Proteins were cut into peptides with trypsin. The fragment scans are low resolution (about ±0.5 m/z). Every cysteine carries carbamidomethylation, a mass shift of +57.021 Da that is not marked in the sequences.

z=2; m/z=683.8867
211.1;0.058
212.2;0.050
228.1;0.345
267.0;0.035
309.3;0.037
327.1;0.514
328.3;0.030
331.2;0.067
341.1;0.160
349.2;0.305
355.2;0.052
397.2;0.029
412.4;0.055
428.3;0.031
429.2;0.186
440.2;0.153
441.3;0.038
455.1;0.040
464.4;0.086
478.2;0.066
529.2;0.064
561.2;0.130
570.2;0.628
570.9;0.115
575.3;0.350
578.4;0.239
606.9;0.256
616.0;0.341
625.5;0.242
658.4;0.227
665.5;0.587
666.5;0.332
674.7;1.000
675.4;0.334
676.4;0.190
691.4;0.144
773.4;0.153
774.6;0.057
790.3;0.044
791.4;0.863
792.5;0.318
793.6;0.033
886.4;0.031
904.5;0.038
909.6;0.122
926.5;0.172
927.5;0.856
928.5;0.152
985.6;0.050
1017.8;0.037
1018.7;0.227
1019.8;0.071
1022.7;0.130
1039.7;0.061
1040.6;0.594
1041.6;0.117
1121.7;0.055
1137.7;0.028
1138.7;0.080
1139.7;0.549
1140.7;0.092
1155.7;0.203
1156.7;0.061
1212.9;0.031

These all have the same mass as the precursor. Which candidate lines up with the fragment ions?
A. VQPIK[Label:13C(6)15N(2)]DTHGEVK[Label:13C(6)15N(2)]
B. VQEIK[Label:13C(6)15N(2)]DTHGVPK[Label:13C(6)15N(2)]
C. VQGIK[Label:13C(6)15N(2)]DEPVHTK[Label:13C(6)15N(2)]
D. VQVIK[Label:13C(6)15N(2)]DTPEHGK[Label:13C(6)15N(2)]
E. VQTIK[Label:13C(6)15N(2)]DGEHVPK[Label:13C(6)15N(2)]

The answer is D. Matched b and y ions by option: 11 for A, 5 for B, 5 for C, 21 for D and 8 for E.

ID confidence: 99%
Fragment assignments: p-18^2 (674.7), y7 (791.4), y8 (927.5), y10^2 (570.2), y9 (1040.6), y10 (1139.7), b3 (327.1), y5 (575.3), b2 (228.1), y3 (349.2), b11^2 (606.9), y11-18^2 (625.5), b10^2 (578.4), y6-18 (658.4), b9 (1018.7), b10 (1155.7), y6 (676.4), y7-18 (773.4), b4 (440.2), y8 iso1 (928.5), b6 (691.4), y9-18 (1022.7), y8-18 (909.6), y9 iso1 (1041.6), y10 iso1 (1140.7), y8^2 (464.4), b9 iso1 (1019.8), y3-18 (331.2), y4 (478.2), b10 iso1 (1156.7), b2-17 (211.1), a4 (412.4), y10-18 (1121.7), y2 (212.2), b4 iso1 (441.3), b3-18 (309.3), b10-18 (1137.7)